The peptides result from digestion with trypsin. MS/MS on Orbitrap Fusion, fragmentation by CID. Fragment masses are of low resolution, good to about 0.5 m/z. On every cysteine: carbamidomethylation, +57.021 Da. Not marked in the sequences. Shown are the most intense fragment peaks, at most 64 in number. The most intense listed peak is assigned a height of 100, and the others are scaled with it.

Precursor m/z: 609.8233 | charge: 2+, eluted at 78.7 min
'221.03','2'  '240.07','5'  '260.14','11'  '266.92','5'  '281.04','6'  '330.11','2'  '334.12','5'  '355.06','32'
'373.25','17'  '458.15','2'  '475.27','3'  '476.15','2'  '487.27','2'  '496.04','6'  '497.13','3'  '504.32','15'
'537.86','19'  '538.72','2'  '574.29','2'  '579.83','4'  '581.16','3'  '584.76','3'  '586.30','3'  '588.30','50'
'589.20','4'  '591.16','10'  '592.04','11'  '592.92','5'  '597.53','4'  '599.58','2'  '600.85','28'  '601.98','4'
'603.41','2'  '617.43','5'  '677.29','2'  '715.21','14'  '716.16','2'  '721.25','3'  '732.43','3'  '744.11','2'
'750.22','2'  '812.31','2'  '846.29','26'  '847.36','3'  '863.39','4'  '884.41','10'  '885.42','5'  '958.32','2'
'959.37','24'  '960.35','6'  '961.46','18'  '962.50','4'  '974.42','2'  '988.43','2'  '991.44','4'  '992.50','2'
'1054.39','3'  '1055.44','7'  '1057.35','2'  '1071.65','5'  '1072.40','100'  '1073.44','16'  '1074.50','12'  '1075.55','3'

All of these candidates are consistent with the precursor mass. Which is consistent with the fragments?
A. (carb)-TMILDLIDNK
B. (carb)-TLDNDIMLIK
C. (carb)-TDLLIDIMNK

The answer is (carb)-TLDNDIMLIK, option B. Matches (b and y ions) = 6 for A, 14 for B and 9 for C.

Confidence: 0.90
Peak labels:
1072.40 b9
355.06 b3-H2O
600.85 p-H2O++
846.29 b7
959.37 b8
537.86 y9++
961.46 y8
373.25 y3
1073.44 b9 isotope
504.32 y4
715.21 b6
1074.50 y9
260.14 y2
1055.44 b9-NH3
960.35 b8 isotope
240.07 b2-H2O
617.43 y5
962.50 y8 isotope
847.36 b7 isotope
1075.55 y9 isotope
1054.39 b9-H2O
732.43 y6
716.16 b6 isotope